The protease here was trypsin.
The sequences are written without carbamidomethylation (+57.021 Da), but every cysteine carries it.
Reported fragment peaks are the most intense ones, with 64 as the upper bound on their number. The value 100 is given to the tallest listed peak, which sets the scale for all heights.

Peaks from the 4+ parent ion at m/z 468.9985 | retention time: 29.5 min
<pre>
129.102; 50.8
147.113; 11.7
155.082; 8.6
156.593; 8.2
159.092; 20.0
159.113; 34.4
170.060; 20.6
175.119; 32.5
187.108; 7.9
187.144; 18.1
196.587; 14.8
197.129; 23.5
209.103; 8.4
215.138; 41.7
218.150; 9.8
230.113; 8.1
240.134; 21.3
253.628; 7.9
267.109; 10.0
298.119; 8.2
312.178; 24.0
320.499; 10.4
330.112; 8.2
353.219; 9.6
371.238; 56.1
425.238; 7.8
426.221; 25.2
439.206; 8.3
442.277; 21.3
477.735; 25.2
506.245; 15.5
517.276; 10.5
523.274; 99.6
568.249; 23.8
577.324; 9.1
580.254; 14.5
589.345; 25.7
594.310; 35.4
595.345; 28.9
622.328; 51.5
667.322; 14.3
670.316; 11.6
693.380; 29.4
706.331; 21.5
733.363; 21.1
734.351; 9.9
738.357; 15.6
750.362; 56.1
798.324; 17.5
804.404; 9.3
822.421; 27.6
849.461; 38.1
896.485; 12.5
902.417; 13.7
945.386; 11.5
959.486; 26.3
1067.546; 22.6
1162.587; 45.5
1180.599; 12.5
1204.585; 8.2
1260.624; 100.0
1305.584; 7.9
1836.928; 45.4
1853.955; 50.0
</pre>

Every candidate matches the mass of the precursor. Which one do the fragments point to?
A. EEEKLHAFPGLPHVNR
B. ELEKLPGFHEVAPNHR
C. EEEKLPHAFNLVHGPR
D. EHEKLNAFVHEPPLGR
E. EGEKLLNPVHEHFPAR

The answer is ELEKLPGFHEVAPNHR, option B. The matched b and y ions number 1 for A, 12 for B, 1 for C, 4 for D and 1 for E.

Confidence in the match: confident, 99%
Peaks accounted for: 175.119 = y1, 312.178 = y2, 156.593 = y2^2, 426.221 = y3, 523.274 = y4, 594.310 = y5, 693.380 = y6, 822.421 = y7, 959.486 = y8, 320.499 = y8^3, 1260.624 = y11, 1180.599 = b10, 506.245 = y4-17, 253.628 = y4-17^2, 804.404 = y7-18, 595.345 = b5-18, 896.485 = b8-18, 517.276 = b9-18^2, 1162.587 = b10-18, 215.138 = a2, 155.082 = int PG, 267.109 = int HE, 439.206 = int PGFH, 568.249 = int PGFHE, 667.322 = int PGFHEV